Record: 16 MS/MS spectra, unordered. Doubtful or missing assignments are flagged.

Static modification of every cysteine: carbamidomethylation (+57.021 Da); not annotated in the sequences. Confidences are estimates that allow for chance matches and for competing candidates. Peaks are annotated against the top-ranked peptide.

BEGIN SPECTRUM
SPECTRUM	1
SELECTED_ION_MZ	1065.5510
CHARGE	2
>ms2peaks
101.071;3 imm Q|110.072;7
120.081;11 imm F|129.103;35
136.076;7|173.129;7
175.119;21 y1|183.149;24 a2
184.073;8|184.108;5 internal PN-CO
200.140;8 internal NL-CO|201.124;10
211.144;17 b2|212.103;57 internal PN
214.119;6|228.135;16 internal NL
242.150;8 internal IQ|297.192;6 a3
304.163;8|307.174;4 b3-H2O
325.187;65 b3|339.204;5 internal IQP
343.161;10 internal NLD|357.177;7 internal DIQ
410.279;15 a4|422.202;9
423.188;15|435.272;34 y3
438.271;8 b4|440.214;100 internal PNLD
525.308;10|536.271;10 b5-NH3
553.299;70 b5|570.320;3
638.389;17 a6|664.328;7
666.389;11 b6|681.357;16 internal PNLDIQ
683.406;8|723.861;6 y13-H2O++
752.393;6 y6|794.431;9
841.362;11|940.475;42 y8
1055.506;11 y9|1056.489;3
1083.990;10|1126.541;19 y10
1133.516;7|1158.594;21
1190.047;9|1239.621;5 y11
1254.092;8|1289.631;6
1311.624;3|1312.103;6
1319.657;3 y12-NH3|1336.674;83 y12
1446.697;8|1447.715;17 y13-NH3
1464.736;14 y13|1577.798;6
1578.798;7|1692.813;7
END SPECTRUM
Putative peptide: IPNLDIQPIADSTTTDLFR (probable, 90%)
Modifications: none | Formula: C94H152N24O32 | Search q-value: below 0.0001 | Observed mass: 2129.087 Da

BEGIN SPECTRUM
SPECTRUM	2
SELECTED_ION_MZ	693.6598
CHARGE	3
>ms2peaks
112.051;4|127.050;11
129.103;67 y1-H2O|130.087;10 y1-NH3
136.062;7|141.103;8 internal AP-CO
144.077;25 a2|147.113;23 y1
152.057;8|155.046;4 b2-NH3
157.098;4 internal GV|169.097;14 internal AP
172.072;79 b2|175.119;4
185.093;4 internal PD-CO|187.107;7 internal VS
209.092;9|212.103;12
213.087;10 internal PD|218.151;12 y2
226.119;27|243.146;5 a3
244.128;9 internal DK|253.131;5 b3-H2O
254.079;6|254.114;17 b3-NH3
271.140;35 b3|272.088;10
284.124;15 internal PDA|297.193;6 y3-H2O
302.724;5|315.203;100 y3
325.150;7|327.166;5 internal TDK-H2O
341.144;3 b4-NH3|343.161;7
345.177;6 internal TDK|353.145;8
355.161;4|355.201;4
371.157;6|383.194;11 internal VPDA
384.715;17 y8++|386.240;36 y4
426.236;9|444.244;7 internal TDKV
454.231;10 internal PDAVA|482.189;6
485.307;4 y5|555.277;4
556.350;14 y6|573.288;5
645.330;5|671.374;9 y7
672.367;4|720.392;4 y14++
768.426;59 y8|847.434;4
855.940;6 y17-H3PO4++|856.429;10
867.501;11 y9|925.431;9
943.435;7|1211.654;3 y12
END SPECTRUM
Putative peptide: NGVSS[Phospho]DVETDKVPDAVAPAK (possible, 60%); or NGVS[Phospho]SDVETDKVPDAVAPAK (unlikely, 35%)
Observed mass: 2077.958 Da

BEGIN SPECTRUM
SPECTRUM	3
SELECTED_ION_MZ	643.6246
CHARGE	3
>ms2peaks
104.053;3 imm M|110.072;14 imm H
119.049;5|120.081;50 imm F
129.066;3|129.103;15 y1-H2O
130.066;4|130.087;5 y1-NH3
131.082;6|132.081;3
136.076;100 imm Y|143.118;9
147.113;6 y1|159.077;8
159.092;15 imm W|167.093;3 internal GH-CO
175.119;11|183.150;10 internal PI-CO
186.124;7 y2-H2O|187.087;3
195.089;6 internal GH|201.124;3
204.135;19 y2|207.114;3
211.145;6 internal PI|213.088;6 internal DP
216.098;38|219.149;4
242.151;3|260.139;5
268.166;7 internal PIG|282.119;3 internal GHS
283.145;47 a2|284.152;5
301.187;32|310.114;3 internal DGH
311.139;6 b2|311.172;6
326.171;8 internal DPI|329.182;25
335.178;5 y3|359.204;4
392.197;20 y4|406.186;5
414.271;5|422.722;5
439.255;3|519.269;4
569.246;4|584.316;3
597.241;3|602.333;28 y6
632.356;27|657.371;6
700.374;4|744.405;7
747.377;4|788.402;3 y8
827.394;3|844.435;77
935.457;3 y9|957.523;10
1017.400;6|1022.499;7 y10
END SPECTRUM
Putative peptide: YFTWDGHSFADPIGMGK (confident, 99%)
Modifications: none | Formula: C90H121N21O25S | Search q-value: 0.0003 | Observed mass: 1927.852 Da

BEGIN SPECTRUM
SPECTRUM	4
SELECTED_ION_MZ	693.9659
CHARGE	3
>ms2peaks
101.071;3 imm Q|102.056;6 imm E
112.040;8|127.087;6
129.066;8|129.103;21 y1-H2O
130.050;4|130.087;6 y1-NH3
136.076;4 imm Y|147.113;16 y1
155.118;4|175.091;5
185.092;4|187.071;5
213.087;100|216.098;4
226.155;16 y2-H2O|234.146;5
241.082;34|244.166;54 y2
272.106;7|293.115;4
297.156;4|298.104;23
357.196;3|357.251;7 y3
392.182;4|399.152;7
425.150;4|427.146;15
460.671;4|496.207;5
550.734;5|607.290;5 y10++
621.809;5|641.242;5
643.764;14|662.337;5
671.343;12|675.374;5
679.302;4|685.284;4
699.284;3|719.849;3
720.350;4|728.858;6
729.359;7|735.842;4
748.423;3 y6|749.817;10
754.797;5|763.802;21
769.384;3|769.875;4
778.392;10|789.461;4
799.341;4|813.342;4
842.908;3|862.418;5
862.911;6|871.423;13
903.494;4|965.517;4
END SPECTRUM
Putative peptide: S[Phospho]EGEVDVAAVS[Phospho]QYEVLPK (probable, 85%)
Modifications: phosphorylation on S1 and phosphorylation on S11 | Formula: C84H136N20O37P2 | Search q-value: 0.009 | Observed mass: 2078.876 Da

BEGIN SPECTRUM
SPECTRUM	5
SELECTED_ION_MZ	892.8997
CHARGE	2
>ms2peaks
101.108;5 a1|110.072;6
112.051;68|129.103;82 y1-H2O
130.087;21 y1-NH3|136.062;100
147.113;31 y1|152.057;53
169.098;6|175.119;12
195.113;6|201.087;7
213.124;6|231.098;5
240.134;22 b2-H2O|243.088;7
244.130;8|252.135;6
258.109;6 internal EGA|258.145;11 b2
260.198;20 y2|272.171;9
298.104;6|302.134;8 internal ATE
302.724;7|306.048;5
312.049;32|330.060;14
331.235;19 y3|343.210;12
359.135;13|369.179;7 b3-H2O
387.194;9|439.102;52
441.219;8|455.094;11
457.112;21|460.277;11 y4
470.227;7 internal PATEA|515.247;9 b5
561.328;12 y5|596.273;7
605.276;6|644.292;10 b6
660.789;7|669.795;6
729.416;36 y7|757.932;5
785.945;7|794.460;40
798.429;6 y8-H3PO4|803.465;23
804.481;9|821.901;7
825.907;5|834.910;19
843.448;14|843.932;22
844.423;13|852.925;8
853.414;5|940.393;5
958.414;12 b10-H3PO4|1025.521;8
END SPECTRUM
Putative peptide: KEEGAEGSTS[Phospho]PATEALK (probable, 85%); or KEEGAEGS[Phospho]TSPATEALK (unlikely, 10%)
Modifications: phosphorylation on S10 | Formula: C70H118N19O33P | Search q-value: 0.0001 | Observed mass: 1783.785 Da

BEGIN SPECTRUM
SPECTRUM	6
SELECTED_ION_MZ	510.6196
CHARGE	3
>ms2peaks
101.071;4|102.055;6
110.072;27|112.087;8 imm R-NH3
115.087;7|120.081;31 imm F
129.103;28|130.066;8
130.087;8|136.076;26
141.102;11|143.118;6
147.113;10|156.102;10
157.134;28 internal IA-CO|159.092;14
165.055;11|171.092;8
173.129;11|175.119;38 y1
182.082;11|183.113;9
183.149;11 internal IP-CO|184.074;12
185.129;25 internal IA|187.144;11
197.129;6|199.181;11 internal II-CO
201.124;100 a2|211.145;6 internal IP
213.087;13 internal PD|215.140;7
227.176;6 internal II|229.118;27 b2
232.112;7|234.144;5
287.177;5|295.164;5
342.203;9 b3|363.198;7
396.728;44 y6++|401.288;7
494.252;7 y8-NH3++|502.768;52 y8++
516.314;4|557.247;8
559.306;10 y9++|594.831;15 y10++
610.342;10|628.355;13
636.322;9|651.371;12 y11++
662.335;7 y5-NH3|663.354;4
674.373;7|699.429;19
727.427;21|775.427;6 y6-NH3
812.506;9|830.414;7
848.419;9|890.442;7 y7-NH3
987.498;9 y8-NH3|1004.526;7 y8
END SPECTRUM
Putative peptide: DIIAIPDLNSFRR (confident, 99%)
Modifications: none | Formula: C68H112N20O20 | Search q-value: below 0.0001 | Observed mass: 1528.837 Da

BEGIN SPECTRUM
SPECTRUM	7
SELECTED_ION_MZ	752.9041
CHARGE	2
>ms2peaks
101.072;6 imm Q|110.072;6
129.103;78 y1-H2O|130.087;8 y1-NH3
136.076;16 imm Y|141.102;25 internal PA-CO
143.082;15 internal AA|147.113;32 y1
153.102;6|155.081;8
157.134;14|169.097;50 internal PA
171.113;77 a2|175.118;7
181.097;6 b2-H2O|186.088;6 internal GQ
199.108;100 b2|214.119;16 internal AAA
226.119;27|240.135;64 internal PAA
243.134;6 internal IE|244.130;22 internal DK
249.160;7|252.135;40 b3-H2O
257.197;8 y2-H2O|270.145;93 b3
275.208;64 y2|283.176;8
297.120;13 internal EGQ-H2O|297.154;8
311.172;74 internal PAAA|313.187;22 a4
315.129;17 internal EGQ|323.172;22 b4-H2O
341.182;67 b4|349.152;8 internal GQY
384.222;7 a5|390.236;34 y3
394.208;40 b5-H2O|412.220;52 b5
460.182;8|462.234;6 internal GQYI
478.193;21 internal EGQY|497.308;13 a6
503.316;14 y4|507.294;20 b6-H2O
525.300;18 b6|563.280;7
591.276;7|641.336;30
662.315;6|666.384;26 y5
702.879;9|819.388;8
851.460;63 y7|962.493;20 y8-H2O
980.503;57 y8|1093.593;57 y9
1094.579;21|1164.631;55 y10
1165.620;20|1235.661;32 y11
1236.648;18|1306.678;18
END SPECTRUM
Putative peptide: TPAAAIEGQYIDKK (confident, 99%)
Modifications: none | Formula: C67H109N17O22 | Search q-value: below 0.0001 | Observed mass: 1503.794 Da

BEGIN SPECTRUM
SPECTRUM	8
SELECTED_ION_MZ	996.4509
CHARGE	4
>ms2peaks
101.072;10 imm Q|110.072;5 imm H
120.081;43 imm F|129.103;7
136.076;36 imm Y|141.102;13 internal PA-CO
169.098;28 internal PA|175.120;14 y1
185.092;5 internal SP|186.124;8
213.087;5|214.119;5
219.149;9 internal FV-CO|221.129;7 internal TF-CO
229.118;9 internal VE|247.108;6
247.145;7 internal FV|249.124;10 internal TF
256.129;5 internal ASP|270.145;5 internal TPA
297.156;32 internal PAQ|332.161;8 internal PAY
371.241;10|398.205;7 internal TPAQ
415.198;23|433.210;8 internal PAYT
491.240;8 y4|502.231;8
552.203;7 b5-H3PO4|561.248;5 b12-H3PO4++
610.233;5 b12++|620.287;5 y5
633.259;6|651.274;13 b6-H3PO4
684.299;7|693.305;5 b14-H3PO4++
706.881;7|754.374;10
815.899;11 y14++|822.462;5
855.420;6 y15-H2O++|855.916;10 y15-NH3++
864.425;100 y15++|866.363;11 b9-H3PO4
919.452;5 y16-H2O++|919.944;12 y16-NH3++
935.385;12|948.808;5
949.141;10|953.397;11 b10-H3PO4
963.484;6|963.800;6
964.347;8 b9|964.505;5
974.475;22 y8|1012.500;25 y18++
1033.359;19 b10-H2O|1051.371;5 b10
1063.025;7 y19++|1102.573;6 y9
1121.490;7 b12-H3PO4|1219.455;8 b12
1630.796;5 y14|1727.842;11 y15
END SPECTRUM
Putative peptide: [Acetyl]-SESHS[Phospho]VSGASPAYTFVETPAQPPSNTEKPKEECGVR (unlikely, 35%); or [Acetyl]-S[Phospho]ESHSVSGASPAYTFVETPAQPPSNTEKPKEECGVR (unlikely, 35%); or [Acetyl]-SES[Phospho]HSVSGASPAYTFVETPAQPPSNTEKPKEECGVR (unlikely, 15%)
Observed mass: 3981.774 Da

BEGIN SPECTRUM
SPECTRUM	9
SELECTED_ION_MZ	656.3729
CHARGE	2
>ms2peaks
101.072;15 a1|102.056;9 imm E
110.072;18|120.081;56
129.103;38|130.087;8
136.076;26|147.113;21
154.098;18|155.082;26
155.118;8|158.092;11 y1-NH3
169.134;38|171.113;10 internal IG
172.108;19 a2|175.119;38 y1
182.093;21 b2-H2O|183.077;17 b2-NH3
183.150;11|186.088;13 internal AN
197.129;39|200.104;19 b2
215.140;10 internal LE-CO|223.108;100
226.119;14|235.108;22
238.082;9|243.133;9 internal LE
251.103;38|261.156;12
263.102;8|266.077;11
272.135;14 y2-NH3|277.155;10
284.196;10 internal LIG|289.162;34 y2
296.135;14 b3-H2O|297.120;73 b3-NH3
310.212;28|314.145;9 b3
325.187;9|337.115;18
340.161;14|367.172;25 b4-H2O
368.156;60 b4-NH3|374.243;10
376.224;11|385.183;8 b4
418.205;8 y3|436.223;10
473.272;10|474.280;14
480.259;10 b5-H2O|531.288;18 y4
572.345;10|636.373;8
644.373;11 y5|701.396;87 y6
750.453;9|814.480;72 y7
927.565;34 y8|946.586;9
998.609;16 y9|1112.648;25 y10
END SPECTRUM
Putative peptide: QANALIGLLENR (confident, 99%)
Modifications: none | Formula: C56H98N18O18 | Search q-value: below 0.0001 | Observed mass: 1310.731 Da

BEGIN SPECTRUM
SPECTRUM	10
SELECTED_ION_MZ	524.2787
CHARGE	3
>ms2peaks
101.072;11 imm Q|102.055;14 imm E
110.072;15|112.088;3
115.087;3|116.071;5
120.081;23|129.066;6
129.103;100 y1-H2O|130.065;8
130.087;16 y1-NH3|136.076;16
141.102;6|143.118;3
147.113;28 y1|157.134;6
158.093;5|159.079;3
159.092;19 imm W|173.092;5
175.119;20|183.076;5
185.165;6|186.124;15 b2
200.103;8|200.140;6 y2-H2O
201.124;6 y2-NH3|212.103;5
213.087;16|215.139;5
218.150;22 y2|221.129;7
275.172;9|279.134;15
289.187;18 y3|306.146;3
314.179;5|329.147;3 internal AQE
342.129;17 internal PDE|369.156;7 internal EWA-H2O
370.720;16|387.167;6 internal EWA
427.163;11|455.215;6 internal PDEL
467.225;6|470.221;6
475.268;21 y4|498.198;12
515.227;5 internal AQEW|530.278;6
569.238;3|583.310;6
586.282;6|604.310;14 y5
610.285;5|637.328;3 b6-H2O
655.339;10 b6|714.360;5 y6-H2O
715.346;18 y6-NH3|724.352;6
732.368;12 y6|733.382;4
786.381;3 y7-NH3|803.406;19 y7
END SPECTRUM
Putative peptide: GKKPDELAQEWAAK (confident, 99%)
Modifications: none | Formula: C70H111N19O22 | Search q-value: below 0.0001 | Observed mass: 1569.814 Da

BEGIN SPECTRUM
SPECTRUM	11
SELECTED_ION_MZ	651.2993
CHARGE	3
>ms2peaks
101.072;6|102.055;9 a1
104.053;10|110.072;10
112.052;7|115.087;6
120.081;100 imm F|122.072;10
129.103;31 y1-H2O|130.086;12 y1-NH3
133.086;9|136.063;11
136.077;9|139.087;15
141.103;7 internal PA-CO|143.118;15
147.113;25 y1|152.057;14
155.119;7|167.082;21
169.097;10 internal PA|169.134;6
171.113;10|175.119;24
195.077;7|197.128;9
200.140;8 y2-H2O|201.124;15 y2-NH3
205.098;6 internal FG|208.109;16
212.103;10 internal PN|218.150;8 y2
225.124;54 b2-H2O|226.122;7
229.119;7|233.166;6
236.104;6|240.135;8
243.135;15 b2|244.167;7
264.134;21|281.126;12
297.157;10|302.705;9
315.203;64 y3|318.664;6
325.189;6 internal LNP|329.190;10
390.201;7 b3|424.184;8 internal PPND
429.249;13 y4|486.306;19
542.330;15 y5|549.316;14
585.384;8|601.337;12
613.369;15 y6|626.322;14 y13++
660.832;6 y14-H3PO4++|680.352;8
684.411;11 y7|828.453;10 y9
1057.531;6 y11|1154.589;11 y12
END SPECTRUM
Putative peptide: [Acetyl]-SLFGSS[Phospho]PPNDGSAALNPAK (probable, 95%)
Modifications: acetylation on the N-terminus and phosphorylation on S6 | Formula: C81H127N22O32P | Observed mass: 1950.876 Da

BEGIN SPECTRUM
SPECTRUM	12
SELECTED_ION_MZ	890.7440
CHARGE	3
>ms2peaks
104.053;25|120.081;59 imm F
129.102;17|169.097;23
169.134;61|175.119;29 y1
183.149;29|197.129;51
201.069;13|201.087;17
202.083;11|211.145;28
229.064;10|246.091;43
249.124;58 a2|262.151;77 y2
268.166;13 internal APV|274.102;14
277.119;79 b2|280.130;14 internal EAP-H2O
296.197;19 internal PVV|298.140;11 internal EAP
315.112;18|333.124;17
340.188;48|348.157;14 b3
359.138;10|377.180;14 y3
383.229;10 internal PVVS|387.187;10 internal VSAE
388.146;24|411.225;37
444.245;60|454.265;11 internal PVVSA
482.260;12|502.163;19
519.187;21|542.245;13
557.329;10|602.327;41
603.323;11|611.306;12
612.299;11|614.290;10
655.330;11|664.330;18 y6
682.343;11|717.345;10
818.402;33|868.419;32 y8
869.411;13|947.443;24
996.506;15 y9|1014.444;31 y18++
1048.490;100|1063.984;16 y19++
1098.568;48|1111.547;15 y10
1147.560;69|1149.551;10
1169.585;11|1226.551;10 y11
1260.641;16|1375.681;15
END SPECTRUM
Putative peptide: FEAPVVSAEQQEEDDKGFSTVDSR (confident, 99%)
Modifications: none | Formula: C113H172N30O45 | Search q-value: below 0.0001 | Observed mass: 2669.210 Da

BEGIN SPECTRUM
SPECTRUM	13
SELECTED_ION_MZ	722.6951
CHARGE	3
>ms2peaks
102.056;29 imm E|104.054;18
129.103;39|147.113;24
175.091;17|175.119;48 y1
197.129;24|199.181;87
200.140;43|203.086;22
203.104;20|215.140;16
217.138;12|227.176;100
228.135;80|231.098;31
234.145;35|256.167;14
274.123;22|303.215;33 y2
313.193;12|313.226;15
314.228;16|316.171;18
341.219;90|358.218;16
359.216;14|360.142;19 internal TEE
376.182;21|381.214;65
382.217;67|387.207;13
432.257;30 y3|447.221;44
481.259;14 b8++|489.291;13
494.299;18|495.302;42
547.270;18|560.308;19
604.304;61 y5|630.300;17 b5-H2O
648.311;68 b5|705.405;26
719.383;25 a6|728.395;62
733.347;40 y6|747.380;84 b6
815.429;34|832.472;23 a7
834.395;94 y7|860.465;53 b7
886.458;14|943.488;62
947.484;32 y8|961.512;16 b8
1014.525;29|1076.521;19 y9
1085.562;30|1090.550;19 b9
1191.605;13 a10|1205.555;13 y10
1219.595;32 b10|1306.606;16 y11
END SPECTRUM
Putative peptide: RFENTVITEEITEGDEKR (confident, 99%)
Modifications: none | Formula: C91H148N26O35 | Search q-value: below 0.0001 | Observed mass: 2165.063 Da

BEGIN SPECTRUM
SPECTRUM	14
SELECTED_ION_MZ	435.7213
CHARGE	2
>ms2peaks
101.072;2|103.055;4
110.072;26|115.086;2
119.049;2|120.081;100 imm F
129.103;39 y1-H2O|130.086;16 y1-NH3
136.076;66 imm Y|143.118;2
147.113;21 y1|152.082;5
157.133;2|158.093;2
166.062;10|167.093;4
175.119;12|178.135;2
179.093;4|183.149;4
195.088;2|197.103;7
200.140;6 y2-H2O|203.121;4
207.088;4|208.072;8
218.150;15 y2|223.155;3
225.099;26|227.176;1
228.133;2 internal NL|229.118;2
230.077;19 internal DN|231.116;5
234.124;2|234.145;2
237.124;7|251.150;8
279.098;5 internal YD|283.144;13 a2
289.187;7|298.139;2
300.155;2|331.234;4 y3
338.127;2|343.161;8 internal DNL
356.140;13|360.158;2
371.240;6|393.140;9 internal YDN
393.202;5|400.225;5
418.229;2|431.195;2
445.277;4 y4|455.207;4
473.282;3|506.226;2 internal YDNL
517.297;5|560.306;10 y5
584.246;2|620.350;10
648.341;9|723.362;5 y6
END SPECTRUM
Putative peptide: FYDNLAK (confident, 99%)
Modifications: none | Formula: C41H59N9O12 | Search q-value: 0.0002 | Observed mass: 869.428 Da

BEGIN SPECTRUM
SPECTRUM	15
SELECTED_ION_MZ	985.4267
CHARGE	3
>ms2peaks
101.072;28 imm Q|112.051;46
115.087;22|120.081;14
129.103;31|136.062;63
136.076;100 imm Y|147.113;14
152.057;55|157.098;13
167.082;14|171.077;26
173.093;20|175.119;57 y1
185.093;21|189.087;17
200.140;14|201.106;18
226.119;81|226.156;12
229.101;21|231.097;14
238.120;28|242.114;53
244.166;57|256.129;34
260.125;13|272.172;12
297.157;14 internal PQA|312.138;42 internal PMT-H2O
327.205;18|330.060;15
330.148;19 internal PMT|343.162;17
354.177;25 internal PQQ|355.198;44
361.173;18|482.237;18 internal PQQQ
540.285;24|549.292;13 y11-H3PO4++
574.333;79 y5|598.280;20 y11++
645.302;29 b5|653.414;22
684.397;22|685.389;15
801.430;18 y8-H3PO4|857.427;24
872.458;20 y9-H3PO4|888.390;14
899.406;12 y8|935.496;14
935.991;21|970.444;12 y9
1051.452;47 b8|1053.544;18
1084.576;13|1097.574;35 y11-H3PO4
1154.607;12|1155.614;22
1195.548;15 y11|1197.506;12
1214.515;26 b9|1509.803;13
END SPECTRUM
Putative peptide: YPQQQYQDYPMTESPQAGTS[Phospho]PSSKR (likely, 80%); or YPQQQYQDYPMTESPQAGT[Phospho]SPSSKR (unlikely, 5%)
Observed mass: 2953.258 Da

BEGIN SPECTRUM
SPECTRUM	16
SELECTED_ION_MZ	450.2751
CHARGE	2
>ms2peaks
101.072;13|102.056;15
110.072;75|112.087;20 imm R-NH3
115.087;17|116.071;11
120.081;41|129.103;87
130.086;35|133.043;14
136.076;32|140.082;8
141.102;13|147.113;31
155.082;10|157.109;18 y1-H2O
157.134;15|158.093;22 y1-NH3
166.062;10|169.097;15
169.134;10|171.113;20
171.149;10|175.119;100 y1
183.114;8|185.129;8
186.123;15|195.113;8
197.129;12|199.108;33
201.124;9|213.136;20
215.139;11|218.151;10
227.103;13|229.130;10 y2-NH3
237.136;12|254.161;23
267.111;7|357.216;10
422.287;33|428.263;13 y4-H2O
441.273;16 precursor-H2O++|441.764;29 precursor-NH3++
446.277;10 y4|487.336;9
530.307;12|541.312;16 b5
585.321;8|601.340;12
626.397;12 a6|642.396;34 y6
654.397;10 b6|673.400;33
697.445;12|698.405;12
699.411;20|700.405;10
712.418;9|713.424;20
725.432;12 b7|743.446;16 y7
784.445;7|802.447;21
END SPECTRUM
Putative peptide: RTPVSIAR (confident, 99%)
Modifications: none | Formula: C38H70N14O11 | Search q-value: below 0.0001 | Observed mass: 898.536 Da

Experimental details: The sample is from Neurospora crassa. Proteins were subjected to digestion with trypsin. Spectra were acquired on Q Exactive.